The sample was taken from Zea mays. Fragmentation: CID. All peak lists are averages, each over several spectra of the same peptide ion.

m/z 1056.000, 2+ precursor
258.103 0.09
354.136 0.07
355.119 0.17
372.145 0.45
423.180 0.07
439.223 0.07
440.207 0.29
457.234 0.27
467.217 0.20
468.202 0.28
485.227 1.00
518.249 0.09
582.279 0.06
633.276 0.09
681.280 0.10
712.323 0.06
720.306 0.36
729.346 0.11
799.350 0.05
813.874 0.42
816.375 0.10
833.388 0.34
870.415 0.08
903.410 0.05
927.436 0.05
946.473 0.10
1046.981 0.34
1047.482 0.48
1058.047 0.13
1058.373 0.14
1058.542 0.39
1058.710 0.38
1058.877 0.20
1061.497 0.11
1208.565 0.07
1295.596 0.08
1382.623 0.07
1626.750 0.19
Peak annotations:
- b4, 485.227
- precursor-NH3 2+, 1047.482
- b3, 372.145
- y14 2+, 813.874
- y6, 720.306
- precursor-H2O 2+, 1046.981
- y7, 833.388
- b4-NH3, 468.202
- a4, 457.234
- b4-H2O, 467.217
- y14, 1626.750
- b3-NH3, 355.119
- b6, 729.346
- y9, 1061.497
- internal PFSSFD, 681.280
- y8, 946.473
- b7, 816.375
- b2, 258.103
- y5, 633.276
- y4, 518.249
- y11, 1295.596
- y15 2+, 870.415
- y10, 1208.565
- y12, 1382.623
- b3-H2O, 354.136
- b5, 582.279
- b6-NH3, 712.323
- b7-NH3, 799.350
- b8, 903.410
- y16 2+, 927.436
Match: QENIPFSSFDILSDDEVR [0.99]
Mods: none; Cleavages seen: 13 of 17; Residues the ladder does not order: Q1-E2, D15-R18